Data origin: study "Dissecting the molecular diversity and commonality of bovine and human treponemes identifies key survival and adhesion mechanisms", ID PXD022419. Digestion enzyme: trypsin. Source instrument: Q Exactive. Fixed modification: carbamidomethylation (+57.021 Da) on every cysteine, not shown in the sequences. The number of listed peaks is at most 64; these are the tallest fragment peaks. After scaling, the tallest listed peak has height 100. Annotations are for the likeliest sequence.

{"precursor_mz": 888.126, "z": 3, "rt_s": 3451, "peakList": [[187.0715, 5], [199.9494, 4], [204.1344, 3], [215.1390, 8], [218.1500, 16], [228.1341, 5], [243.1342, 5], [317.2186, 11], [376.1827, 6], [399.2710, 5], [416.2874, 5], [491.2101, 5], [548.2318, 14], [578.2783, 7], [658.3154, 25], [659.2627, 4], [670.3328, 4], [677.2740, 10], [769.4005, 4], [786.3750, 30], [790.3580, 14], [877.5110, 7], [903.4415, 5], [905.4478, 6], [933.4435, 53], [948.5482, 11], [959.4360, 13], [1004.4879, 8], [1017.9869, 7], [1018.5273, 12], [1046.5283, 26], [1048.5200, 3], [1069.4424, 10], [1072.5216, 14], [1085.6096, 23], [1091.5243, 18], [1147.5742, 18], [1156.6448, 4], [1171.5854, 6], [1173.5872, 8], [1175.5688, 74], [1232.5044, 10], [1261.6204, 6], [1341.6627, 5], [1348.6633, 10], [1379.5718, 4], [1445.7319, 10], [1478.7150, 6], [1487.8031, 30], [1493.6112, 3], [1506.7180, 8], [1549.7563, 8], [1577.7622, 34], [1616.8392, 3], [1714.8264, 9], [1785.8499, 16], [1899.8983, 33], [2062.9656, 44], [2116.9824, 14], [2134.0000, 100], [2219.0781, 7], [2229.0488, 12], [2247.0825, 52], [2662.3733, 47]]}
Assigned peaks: 218.15 = y2; 317.22 = y3; 416.29 = y4; 877.51 = y8; 948.55 = y9; 1085.61 = y10; 1156.64 = y11; 1487.80 = y14; 1616.84 = y15; 658.32 = b6; 786.38 = b7; 933.44 = b8; 1046.53 = b9; 1175.57 = b10; 1506.72 = b13; 1577.76 = b14; 1714.83 = b15; 1785.85 = b16; 1899.90 = b17; 2062.97 = b18; 2134.00 = b19; 2247.08 = b20; 1173.59 = b21 2+; 2116.98 = b19-NH3; 905.45 = a8; 1018.53 = a9; 1147.57 = a10; 1549.76 = a14; 2219.08 = a20; 2662.37 = precursor; 187.07 = int GE; 215.14 = int EL-CO; 243.13 = int EL
Call: RGELSDQFIEPSFAHANYAIVVAK
Match confidence: high, 99%
Modifications: none
Molecular formula: C121H184N32O36
Calculated mass: 2661.3551 Da
Explained intensity: 76%
Backbone bonds with an ion: 15 of 23
Protein match: DUF6305 domain-containing protein (FUT82_07265, A0A0B7GP74)
Location: 147-170
Measured neutral mass: 2661.356 Da
Order not shown by the fragments: R1-D6, P11-F13, A23-K24